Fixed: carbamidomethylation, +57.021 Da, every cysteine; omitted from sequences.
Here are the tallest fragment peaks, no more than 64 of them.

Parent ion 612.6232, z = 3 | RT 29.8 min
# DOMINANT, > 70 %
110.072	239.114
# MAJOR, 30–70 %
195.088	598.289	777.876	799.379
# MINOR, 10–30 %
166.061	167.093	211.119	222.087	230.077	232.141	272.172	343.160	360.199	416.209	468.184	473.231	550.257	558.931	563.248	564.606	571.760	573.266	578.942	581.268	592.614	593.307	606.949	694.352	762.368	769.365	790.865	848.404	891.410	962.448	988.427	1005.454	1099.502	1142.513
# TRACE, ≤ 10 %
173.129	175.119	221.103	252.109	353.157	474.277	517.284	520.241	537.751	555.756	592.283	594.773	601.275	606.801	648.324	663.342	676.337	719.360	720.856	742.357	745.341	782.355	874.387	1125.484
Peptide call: THNDIIHNENMR[Deamidated]QGR - 65%; else THNDIIHNENMRQ[Deamidated]GR - 35%
Too few site-determining ions to place the modification firmly.
Protein: Ezrin (EZR, P15311); Protein positions: 548-562; Measured neutral mass: 1834.848 Da
Peak annotations for the leading candidate: 175.119 is y1, 232.141 is y2, 360.199 is y3, 517.284 is y4, 648.324 is y5, 762.368 is y6, 891.410 is y7, 1005.454 is y8, 1142.513 is y9, 571.760 is y9++, 742.357 is y12++, 799.379 is y13++, 578.942 is y14+++, 239.114 is b2, 353.157 is b3, 468.184 is b4, 581.268 is b5, 694.352 is b6, 416.209 is b7++, 473.231 is b8++, 537.751 is b9++, 594.773 is b10++, 745.341 is y6-NH3, 874.387 is y7-NH3, 988.427 is y8-NH3, 1125.484 is y9-NH3, 790.865 is y13-NH3++, 221.103 is b2-H2O, 676.337 is b6-H2O, 211.119 is a2, 606.949 is precursor-NH3+++, 230.077 is int ND, 252.109 is int HN, 343.160 is int NDI, 110.072 is imm. H

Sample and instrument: Organism of origin: Homo sapiens. Experimental condition: material: saliva; clinical group: healthy; fraction: 6. Proteolytic enzyme: trypsin. MS/MS fragmentation: HCD.